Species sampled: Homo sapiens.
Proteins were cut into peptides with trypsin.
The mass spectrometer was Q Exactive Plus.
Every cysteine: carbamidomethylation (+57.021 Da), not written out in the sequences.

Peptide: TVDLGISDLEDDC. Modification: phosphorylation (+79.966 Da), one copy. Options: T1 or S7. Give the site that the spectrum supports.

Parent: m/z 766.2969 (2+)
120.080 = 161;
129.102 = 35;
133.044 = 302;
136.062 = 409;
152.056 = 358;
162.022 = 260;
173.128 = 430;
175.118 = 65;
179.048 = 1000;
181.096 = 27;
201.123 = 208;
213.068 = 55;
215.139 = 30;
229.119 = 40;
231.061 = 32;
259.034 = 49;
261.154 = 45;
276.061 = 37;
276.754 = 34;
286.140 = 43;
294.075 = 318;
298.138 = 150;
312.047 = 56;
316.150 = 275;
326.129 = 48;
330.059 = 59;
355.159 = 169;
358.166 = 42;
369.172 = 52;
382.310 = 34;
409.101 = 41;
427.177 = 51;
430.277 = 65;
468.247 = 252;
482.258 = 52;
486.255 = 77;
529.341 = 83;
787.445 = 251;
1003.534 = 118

Answer: S7 (TVDLGIS(ph)DLEDDC). When tested against b2+ at 201.123, b3+ at 316.150 and b5+ at 486.255, the placement at S7 holds and the placement at T1 does not.

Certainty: 99%
Fragment matches: Imm-C(cam) = 133.044 | a2+ = 173.128 | y1+ = 179.048 | b2+ = 201.123 | int. DL = 229.119 | int. DD = 231.061 | y2-H2O+ = 276.061 | int. DLG = 286.140 | y2+ = 294.075 | b3-H2O+ = 298.138 | b3+ = 316.150 | y3+ = 409.101 | b5-H2O+ = 468.247 | b5+ = 486.255